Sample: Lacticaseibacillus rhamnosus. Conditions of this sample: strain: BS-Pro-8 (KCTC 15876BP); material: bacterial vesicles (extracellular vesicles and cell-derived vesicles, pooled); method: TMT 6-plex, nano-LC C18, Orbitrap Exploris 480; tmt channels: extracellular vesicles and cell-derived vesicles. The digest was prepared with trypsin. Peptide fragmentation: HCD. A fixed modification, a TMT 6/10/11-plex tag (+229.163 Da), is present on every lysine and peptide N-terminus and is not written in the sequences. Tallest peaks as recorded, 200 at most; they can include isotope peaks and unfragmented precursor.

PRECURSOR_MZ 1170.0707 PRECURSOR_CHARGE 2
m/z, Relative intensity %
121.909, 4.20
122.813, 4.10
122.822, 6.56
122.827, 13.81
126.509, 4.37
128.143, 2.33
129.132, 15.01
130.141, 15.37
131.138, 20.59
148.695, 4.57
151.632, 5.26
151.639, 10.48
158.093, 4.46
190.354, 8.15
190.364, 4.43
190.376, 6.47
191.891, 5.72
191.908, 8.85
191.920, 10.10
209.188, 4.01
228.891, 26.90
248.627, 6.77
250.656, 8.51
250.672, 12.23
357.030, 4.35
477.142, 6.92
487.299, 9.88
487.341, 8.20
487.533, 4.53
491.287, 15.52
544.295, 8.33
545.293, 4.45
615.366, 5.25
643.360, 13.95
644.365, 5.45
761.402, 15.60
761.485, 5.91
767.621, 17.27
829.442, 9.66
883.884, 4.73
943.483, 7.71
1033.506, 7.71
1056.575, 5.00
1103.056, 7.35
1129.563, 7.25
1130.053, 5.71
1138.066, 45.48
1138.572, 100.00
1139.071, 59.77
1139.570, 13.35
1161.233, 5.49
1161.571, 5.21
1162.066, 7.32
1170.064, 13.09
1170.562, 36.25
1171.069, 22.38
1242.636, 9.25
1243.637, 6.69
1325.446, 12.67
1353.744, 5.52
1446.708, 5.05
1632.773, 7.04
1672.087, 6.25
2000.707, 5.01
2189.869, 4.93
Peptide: GEQVWNLADFQTVEGNM(ox)R [90%]
PTMs: oxidation on M17 | Calculated monoisotopic mass: 2338.1215 Da | Mass error: +2.3 ppm | Cleavages seen: 6 of 17 | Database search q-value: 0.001 | Source protein: Beta-glucuronidase (uidA, A0A7Y7QF62) | Position in protein: 550-567 | Organism: Lacticaseibacillus rhamnosus | Measured neutral mass: 2338.127 Da | Order not shown by the fragments: G1-Q3, A8-D9, F10-R18
Marked peaks: b3 at 544.295 | b4 at 643.360 | b5 at 829.442 | b6 at 943.483 | b7 at 1056.575 | b9 at 1242.636 | y1-NH3 at 158.093 | y9-CH4SO at 1033.506 | y13-CH4SO at 1446.708 | y14-CH4SO at 1632.773 | a4 at 615.366 | precursor-CH4SO²⁺ at 1138.066 | precursor-NH3²⁺ at 1161.571 | precursor²⁺ at 1170.064 | reporter ion at 129.132 | reporter ion at 130.141 | reporter ion at 131.138 | b3 M+1 at 545.293 | b4 M+1 at 644.365 | precursor-CH4SO²⁺ M+1 at 1138.572 | precursor-CH4SO²⁺ M+2 at 1139.071 | precursor-CH4SO²⁺ M+3 at 1139.570 | precursor-NH3²⁺ M+1 at 1162.066 | b9 M+1 at 1243.637